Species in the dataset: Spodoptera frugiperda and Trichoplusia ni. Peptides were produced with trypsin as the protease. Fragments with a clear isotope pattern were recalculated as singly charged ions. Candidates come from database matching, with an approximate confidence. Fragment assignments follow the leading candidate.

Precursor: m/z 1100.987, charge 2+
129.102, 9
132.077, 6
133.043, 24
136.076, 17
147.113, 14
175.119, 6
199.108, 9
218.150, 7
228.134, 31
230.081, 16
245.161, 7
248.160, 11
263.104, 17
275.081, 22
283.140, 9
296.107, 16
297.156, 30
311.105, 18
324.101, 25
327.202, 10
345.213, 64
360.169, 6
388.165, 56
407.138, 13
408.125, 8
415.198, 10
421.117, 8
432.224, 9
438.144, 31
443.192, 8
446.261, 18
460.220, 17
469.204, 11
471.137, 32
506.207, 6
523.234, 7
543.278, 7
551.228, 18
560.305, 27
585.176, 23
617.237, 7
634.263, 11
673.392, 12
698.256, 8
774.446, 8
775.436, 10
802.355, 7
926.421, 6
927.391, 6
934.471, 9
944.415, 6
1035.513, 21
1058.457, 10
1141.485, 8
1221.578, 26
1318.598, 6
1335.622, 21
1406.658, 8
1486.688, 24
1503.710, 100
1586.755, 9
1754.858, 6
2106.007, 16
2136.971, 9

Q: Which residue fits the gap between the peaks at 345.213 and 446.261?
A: A difference of 101.048 is observed; it matches threonine (T), residue mass 101.048.

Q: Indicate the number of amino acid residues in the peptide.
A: Residue count: 19.

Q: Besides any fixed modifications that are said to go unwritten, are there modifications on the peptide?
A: Yes, it is modified: carbamidomethylation on C3, oxidation on M5 and carbamidomethylation on C12.

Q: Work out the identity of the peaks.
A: 147.113 (y1 +K), 248.160 (y2 +T), 345.213 (y3 +P), 446.261 (y4 +T), 560.305 (y5 +N), 673.392 (y6 +I), 934.471 (y8 +C[Carbamidomethyl]T), 1035.513 (y9 +T), 1221.578 (y11 +GE), 1335.622 (y12 +N), 1406.658 (y13 +A), 1503.710 (y14 +P), 228.134 (b2 +IN), 388.165 (b3 +C[Carbamidomethyl]), 551.228 (b4 +Y), 129.102 (y1-H2O), 327.202 (y3-H2O), 543.278 (y5-NH3), 1318.598 (y12-NH3), 1486.688 (y14-NH3), 1586.755 (y15-CH4SO), 634.263 (b5-CH4SO), 802.355 (b7-CH4SO), 360.169 (a3), 523.234 (a4), 199.108 (int TP), 275.081 (int NC[Carbamidomethyl]), 283.140 (int PAN), 296.107 (int C[Carbamidomethyl]Y-CO), 311.105 (int YM[Oxidation]), 324.101 (int C[Carbamidomethyl]Y), 438.144 (int NC[Carbamidomethyl]Y), 469.204 (int PANGE), 471.137 (int C[Carbamidomethyl]YM[Oxidation]), 585.176 (int NC[Carbamidomethyl]YM[Oxidation]), 133.043 (immonium C(cam)), 136.076 (immonium Y)

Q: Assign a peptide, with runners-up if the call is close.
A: INC[Carbamidomethyl]YM[Oxidation]PANGETC[Carbamidomethyl]TINTPTK
Match confidence: secure, 99%